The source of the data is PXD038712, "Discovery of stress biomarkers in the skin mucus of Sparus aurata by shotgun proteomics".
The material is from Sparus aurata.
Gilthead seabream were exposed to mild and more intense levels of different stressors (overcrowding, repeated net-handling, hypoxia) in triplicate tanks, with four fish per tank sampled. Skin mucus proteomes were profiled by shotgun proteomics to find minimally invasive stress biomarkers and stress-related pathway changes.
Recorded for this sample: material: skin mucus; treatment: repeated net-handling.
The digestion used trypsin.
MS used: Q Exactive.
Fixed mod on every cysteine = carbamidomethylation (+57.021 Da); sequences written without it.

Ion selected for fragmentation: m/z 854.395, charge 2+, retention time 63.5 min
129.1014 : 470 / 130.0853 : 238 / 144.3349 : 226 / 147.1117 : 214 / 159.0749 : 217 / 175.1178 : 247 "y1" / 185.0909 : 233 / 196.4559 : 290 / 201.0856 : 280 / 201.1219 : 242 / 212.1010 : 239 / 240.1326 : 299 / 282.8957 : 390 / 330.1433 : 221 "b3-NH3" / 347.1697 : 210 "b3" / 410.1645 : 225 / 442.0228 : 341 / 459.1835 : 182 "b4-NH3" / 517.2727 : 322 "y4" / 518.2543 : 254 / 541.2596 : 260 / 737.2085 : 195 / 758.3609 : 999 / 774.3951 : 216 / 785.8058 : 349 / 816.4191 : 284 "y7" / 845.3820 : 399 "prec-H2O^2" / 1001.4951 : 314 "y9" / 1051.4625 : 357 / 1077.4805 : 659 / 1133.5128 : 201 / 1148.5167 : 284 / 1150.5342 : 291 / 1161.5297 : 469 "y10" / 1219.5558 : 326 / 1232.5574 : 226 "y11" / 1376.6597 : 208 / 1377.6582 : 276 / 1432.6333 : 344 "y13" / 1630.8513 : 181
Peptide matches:
1. QFAEACGQALDVNER (confidence 99%)
Theoretical neutral mass: 1706.7682 Da
Explained intensity: 26%
Bonds covered: 8 of 14
Order taken from the database: Q1-F2, G7-Q8, A9-D11, V12-E14